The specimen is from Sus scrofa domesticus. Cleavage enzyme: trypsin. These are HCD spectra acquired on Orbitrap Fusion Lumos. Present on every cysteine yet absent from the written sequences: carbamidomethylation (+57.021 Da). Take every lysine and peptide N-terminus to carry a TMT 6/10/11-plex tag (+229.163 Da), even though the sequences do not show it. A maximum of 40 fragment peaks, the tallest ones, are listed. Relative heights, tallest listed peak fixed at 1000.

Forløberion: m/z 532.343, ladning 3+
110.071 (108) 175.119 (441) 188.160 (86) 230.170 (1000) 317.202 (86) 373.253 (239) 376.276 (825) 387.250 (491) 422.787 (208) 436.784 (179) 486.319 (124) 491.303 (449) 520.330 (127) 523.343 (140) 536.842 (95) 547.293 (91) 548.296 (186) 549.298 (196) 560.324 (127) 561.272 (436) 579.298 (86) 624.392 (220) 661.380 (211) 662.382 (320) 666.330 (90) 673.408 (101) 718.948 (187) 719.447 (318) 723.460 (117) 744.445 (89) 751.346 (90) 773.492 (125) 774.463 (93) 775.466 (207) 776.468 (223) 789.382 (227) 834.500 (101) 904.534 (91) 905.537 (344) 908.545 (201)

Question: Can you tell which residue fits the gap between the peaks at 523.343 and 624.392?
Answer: That is a gap of 101.049, so it matches threonine (T) (residue mass 101.048).

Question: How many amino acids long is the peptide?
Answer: 8 amino acid residues.

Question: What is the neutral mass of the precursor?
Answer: First m/z − 1.00728, then × 3: 1594.007 Da.

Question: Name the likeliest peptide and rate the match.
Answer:
* KGEVVTFK (prob. 99%)

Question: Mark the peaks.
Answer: 230.170 [cleaved tag] | 376.276 [y1] | 387.250 [b3^2+] | 436.784 [b4^2+] | 486.319 [b5^2+] | 523.343 [y2] | 536.842 [b6^2+] | 624.392 [y3] | 723.460 [y4] | 773.492 [b3]

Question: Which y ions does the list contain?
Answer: y1, y2, y3 and y4.

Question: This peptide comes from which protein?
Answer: Integrin alpha-1 (A0A4X1SPJ7), residues 904 to 911 (shared; other genes: 49).